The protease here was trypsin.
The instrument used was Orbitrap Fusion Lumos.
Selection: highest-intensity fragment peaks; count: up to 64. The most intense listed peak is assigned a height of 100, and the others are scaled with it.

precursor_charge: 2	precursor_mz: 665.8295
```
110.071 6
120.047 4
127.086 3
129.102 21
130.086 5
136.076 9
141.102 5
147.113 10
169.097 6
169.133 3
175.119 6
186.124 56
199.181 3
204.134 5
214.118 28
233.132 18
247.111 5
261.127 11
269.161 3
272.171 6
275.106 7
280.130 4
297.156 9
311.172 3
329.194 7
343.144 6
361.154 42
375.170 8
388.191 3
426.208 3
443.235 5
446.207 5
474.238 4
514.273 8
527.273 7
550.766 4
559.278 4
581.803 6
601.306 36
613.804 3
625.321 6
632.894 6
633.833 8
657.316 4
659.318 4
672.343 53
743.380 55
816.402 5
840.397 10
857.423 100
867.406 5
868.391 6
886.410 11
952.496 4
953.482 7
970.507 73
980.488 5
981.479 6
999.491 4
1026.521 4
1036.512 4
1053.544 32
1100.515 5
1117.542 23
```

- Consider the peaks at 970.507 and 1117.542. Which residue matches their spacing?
  The spacing comes out at 147.035. That corresponds to methionine (M) with oxidation, residue mass 147.035.

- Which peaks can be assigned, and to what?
  m/z 175.12: y1
m/z 186.12: a2
m/z 214.12: b2
m/z 233.13: M(ox)L-28 internal
m/z 247.11: VM(ox) internal
m/z 261.13: M(ox)L internal
m/z 272.17: y2
m/z 297.16: b3-64
m/z 329.19: y3
m/z 343.14: b3-18
m/z 361.15: b3
m/z 375.17: M(ox)LN internal
m/z 426.21: y4-17
m/z 443.24: y4
m/z 446.21: M(ox)LNA internal
m/z 474.24: b4
m/z 514.27: y5
m/z 527.27: y11-64^2+
m/z 550.77: y11-17^2+
m/z 559.28: y11^2+
m/z 601.31: y6
m/z 633.83: prec-64^2+
m/z 657.32: prec-17^2+
m/z 659.32: b6
m/z 672.34: y7
m/z 743.38: y8
m/z 840.40: y9-17
m/z 857.42: y9
m/z 952.50: y10-18
m/z 953.48: y10-17
m/z 970.51: y10
m/z 1053.54: y11-64
m/z 1100.52: y11-17
m/z 1117.54: y11

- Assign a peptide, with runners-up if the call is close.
  NVM(ox)LNAASANGPR, probability 99%

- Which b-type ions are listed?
  b2, b3, b4 and b6.

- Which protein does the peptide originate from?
  2,6-beta-D-fructofuranosidase (CTM53_03705, A0AAJ3RS84), residues 48 to 60 (other genes whose proteins hold it: 13).